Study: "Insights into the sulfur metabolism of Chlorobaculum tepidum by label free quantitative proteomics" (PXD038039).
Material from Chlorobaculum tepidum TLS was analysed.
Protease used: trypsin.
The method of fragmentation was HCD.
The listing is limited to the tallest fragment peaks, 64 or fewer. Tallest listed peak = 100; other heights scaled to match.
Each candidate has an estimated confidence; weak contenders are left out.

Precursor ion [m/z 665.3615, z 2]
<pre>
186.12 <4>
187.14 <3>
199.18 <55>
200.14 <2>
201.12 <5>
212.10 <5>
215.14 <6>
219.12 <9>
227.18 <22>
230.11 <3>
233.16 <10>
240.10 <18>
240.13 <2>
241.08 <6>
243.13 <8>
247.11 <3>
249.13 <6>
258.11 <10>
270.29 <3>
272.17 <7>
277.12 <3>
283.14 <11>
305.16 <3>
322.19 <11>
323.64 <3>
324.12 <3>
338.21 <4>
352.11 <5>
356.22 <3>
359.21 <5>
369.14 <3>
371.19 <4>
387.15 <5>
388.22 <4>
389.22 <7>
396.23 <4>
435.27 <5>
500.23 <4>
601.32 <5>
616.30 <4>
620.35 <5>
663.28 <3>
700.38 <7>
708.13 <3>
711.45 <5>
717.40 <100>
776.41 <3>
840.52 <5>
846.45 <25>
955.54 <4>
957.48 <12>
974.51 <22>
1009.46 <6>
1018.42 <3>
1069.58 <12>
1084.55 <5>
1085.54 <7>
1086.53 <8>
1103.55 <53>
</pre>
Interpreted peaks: y6 717.40, a2 199.18, y9 1103.55, y7 846.45, b2 227.18, y8 974.51, int(EQ-H2O) 240.10, y8-NH3 957.48, int(PGQ) 283.14, y2 322.19, int(EQ) 258.11, int(IE) 243.13, y9-H2O isotope 1086.53, y9-H2O 1085.54, y6-NH3 700.38, int(IE-CO) 215.14, y6++ 359.21, y3 435.27, int(EQE) 387.15, y5 620.35, int(PGQI) 396.23, int(IEQ) 371.19, int(IEQE) 500.23, b3-H2O 338.21, int(EQE-H2O) 369.14, b3 356.22, y2-NH3 305.16, int(EQ-CO) 230.11
Putative peptide: IIEQEPGQIFR
Probability correct: 99%
Modified residues: none | Formula: C60H96N16O18 | Theoretical neutral mass: 1328.7089 Da | Precursor error: -0.3 ppm | Explained intensity: 74% | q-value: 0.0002 | Protein: DprA/SMF protein, putative DNA processing factor (dprA, Q8KFR7) | Protein positions: 385-395 | Organism: Chlorobaculum tepidum | Measured neutral mass: 1328.708 Da | Order taken from the database: G7-Q8, F10-R11